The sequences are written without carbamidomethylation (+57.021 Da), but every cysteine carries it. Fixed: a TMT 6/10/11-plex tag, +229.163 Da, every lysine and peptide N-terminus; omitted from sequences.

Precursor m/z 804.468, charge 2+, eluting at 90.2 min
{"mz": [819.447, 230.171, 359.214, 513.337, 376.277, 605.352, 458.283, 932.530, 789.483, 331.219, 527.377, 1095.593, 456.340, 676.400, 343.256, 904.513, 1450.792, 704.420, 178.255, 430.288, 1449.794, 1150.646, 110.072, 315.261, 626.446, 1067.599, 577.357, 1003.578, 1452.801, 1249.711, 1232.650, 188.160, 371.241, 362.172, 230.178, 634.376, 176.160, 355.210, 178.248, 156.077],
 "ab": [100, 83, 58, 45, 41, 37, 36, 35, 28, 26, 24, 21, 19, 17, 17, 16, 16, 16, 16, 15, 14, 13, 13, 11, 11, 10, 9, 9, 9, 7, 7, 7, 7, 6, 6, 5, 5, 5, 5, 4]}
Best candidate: EVFVDLYHK
Posterior probability: 99%
Modifications: only the fixed ones | Monoisotopic mass: 1606.9125 Da | Bond coverage: 8 of 8 | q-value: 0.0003 | Precursor neutral mass: 1606.921 Da
Fragment matches:
819.45  b5
230.17  intact tag
359.21  b1
513.34  y2
376.28  y1
605.35  b3
458.28  b2
932.53  b6
789.48  y4
331.22  a1
1095.59  b7
676.40  y3
904.51  y5
704.42  b4
430.29  a2
1150.65  y7
110.07  immonium H
1067.60  a7
577.36  a3
1003.58  y6
1249.71  y8
1232.65  b8
362.17  internal-FVD

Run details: The sample comes from Desulfitobacterium hafniense DCB-2. The proteins had been digested by trypsin. Acquisition: HCD on Orbitrap Fusion Lumos.